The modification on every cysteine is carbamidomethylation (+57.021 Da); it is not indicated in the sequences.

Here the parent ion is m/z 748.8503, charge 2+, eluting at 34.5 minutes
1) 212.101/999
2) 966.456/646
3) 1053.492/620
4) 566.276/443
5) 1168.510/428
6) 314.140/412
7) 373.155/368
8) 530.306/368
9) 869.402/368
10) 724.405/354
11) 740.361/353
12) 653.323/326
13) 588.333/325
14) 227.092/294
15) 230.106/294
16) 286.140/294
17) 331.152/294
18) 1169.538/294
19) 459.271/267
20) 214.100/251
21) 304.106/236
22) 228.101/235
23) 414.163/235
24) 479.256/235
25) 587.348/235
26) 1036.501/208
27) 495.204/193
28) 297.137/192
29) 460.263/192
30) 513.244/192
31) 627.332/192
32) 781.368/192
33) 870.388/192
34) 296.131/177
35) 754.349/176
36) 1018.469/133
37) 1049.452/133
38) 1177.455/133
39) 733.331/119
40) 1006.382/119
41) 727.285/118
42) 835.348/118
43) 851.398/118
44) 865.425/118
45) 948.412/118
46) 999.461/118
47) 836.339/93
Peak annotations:
y4	479.26
y6	653.32
y7	740.36
y8	869.40
y9	966.46
y10	1053.49
y11	1168.51
y8-H2O	851.40
b3-H2O	212.10
int(AVD)	286.14
Candidate: ASAVDSPESSSNFAK
Chance of being right: 99%
Competing matches: none in contention
Modifications: none
Precursor mass error: +4.7 ppm
Explained intensity: 35%
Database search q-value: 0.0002
Order taken from the database: A1-V4, N12-K15

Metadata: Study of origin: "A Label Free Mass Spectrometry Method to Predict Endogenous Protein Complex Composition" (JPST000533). Source organism: Arabidopsis thaliana. Enzyme: trypsin.